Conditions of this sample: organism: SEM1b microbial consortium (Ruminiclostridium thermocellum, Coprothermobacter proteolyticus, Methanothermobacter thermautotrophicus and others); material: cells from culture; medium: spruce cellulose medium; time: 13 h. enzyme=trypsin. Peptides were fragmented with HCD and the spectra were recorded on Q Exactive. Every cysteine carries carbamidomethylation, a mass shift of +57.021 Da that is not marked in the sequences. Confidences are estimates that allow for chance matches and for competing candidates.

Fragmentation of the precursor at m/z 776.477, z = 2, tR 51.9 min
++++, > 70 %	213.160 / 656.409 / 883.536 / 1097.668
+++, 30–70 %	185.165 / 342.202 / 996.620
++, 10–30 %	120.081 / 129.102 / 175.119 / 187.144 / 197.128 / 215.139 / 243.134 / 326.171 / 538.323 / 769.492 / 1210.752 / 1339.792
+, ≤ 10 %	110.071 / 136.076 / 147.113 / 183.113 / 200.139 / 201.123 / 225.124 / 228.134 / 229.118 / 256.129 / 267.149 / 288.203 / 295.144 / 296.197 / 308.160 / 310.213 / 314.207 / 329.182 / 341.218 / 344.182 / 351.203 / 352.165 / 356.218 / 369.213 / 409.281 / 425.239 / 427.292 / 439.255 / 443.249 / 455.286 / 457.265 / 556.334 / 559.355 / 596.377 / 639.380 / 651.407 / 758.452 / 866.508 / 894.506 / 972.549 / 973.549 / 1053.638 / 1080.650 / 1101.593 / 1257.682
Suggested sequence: ILEVTINLPGTILR
Match confidence: 0.95
Chemical formula: C71H126N18O20
Calculated mass: 1550.9396 Da
Intensity explained: 61%
Cleavages seen: 9 of 13
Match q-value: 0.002
From protein: Ribosome hibernation promoting factor (hpf, A0A1H2QHB4)
Residues: 49-62
Organism: Tepidimicrobium xylanilyticum
Observed mass: 1550.939 Da
Order taken from the database: I1-E3, G10-I12
Identified fragments:
  175.119 y1
  183.113 int(VT-H2O)
  187.144 int(TI-CO)
  197.128 int(TI-H2O)
  200.139 int(IN-CO)
  201.123 int(VT)
  215.139 int(TI)
  225.124 int(LE-H2O)
  228.134 int(IN)
  229.118 int(EV)
  243.134 int(LE)
  256.129 int(PGT)
  288.203 y2
  296.197 int(VTI-H2O)
  314.207 int(VTI)
  329.182 int(TIN)
  341.218 int(INL)
  342.202 int(LEV)
  356.218 b3
  369.213 int(LPGT)
  427.292 a4
  443.249 int(LEVT)
  455.286 b4
  538.323 b5-H2O
  556.334 b5
  559.355 y5
  639.380 y6-NH3
  651.407 b6-H2O
  656.409 y6
  769.492 y7
  866.508 y8-NH3
  883.536 y8
  996.620 y9
  1080.650 y10-NH3
  1097.668 y10